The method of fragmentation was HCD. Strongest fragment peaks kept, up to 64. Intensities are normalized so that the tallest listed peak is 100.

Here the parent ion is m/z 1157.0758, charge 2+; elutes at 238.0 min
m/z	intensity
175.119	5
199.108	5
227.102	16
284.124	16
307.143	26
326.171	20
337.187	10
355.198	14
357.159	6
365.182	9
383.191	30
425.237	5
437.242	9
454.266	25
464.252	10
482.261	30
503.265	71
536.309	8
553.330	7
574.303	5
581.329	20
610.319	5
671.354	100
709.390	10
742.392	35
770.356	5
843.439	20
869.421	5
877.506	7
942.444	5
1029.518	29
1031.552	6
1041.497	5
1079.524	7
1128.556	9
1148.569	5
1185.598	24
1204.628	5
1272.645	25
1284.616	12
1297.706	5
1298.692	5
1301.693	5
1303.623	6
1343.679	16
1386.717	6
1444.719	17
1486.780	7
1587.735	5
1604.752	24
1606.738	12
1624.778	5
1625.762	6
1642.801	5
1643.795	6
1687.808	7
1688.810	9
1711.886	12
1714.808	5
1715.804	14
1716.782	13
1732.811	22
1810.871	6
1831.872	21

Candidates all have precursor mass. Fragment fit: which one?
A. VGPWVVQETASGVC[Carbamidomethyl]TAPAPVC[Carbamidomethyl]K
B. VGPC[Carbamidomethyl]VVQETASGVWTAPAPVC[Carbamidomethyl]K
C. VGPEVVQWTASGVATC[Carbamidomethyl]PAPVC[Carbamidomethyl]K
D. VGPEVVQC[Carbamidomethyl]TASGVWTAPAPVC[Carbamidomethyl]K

It's D: VGPEVVQC[Carbamidomethyl]TASGVWTAPAPVC[Carbamidomethyl]K. b and y ions that find a matching peak: 8 for A, 17 for B, 13 for C and 23 for D.

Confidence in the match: 99%
Peak identities:
| m/z | ion |
|---|---|
| 307.143 | y2 |
| 503.265 | y4 |
| 574.303 | y5 |
| 671.354 | y6 |
| 742.392 | y7 |
| 843.439 | y8 |
| 1029.518 | y9 |
| 1185.598 | y11 |
| 1272.645 | y12 |
| 1343.679 | y13 |
| 1444.719 | y14 |
| 1604.752 | y15 |
| 1732.811 | y16 |
| 1831.872 | y17 |
| 383.191 | b4 |
| 482.261 | b5 |
| 581.329 | b6 |
| 709.390 | b7 |
| 869.421 | b8 |
| 1041.497 | b10 |
| 1284.616 | b13 |
| 1642.801 | b16 |
| 1810.871 | b18 |
| 1587.735 | y15-17 |
| 1714.808 | y16-18 |
| 1715.804 | y16-17 |
| 365.182 | b4-18 |
| 464.252 | b5-18 |
| 1624.778 | b16-18 |
| 1625.762 | b16-17 |
| 355.198 | a4 |
| 454.266 | a5 |
| 553.330 | a6 |
| 1148.569 | precursor-17^2 |
| 199.108 | int PE-28 |
| 227.102 | int PE |
| 284.124 | int GPE |
| 326.171 | int PEV |
| 337.187 | int APAP |
| 357.159 | int PVC[Carbamidomethyl] |
| 425.237 | int PEVV |
| 1643.795 | b16 isotope |